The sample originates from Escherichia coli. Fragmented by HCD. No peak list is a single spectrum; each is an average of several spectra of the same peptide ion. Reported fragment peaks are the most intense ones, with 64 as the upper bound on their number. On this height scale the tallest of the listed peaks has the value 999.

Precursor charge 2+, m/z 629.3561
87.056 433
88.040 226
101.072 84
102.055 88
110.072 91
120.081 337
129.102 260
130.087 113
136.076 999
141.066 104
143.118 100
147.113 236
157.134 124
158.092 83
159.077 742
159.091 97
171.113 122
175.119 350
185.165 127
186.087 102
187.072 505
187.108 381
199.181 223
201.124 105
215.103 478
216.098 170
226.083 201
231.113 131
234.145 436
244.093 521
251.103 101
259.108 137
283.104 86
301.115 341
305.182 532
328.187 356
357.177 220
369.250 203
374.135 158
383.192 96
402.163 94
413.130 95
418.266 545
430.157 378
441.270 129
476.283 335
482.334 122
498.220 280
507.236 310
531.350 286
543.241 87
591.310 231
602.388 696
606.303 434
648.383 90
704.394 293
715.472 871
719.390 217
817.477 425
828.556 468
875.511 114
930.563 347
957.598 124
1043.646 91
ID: DANELLAILASK, almost certain, 99%
Elemental formula: C55H96N14O19
Matched intensity: 47%
Residues whose order the peaks leave open: D1-A2
Assigned peaks: 147.113: y1, 234.145: y2, 305.182: y3, 418.266: y4, 531.350: y5, 602.388: y6, 715.472: y7, 828.556: y8, 957.598: y9, 187.072: b2, 301.115: b3, 430.157: b4, 543.241: b5, 129.102: y1-H2O, 130.087: y1-NH3, 283.104: b3-H2O, 413.130: b4-NH3, 88.040: a1, 159.077: a2, 402.163: a4, 357.177: internal-NEL, 369.250: internal-AILA, 87.056: imm. N, 102.055: imm. E